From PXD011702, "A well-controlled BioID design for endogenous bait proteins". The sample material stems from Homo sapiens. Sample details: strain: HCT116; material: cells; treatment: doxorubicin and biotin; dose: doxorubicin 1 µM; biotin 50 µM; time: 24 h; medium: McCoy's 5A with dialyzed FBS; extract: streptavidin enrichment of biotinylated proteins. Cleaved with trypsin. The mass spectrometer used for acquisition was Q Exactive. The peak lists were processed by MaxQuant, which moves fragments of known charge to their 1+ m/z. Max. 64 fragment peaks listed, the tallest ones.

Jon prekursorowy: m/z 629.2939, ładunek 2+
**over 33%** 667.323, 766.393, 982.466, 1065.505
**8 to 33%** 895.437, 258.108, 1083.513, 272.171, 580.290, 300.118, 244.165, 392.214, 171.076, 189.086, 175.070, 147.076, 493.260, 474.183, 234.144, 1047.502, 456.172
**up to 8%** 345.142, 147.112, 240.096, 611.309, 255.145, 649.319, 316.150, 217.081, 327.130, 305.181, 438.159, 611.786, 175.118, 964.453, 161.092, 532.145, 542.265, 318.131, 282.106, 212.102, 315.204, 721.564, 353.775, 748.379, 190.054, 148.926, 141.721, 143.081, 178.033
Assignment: SSTSEVSSTSASK
Confidence: very high, 99%
Modified residues: none | Mass error: +0.0 ppm | Share of listed intensity explained: 82% | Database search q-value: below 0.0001 | Source protein: Regulation of nuclear pre-mRNA domain-containing protein 2 (RPRD2, Q5VT52) | Precursor neutral mass: 1256.573 Da
Explained peaks: 147.076 = a2, 147.112 = y1, 161.092 = internal ST-CO, 171.076 = internal ST-H2O, 175.070 = b2, 189.086 = internal ST, 217.081 = internal SE, 234.144 = y2, 258.108 = b3-H2O, 300.118 = internal TSE-H2O, 305.181 = y3, 316.150 = internal SEV, 318.131 = internal TSE, 345.142 = b4-H2O, 392.214 = y4, 474.183 = b5-H2O, 493.260 = y5, 542.265 = y11++, 580.290 = y6, 649.319 = y7-H2O, 667.323 = y7, 748.379 = y8-H2O, 766.393 = y8, 895.437 = y9, 964.453 = y10-H2O, 982.466 = y10, 1065.505 = y11-H2O, 1083.513 = y11